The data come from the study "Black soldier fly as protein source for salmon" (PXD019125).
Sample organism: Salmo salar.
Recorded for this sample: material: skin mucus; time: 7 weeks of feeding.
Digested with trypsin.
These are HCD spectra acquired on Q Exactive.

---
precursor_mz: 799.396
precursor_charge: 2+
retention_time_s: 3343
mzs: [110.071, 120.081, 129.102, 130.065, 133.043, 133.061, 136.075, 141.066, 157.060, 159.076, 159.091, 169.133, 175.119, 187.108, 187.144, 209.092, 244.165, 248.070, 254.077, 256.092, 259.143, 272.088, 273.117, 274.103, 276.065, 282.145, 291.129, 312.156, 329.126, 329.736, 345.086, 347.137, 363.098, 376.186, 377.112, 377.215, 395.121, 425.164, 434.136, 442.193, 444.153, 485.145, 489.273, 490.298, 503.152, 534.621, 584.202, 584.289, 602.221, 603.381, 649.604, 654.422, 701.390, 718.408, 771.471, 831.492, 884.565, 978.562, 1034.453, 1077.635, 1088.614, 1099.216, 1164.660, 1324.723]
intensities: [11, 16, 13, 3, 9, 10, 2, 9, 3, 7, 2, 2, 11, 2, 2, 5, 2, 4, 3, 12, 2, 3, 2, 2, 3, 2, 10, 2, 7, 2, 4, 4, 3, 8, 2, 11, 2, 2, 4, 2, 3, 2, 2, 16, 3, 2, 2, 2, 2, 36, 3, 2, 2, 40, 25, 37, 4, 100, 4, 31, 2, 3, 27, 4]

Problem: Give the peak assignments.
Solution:
175.12: y1 +R
377.22: y3 +TT
490.30: y4 +L
603.38: y5 +I
718.41: y6 +D
831.49: y7 +I
978.56: y8 +F
1077.64: y9 +V
1164.66: y10 +S
159.08: b2 +GT
274.10: b3 +D
434.14: b4 +C(cam)
259.14: y2-NH3
141.07: b2-H2O
256.09: b3-H2O
503.15: b5-H2O
602.22: b6-H2O
187.11: internal SV
248.07: internal C(cam)S
276.07: internal DC(cam)
329.13: internal C(cam)SV-H2O
345.09: internal DC(cam)S-H2O
347.14: internal C(cam)SV
363.10: internal DC(cam)S
376.19: internal FID
377.11: internal TDC(cam)
489.27: internal FIDI
120.08: imm(F)
133.04: imm(C(cam))

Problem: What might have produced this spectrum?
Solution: GTDC(cam)SVFIDILTTR
Certainty: 99%
Also possible: none close

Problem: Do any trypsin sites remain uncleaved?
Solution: It has none.

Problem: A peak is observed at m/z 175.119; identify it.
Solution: m/z 175.119 = y1; the last residue (R), charge 1+.

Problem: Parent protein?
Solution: Annexin (LOC106585707, A0A1S3PH49), residues 207 to 220; number of other genes with the same peptide: 3.

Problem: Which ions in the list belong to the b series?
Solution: b2, b3 and b4.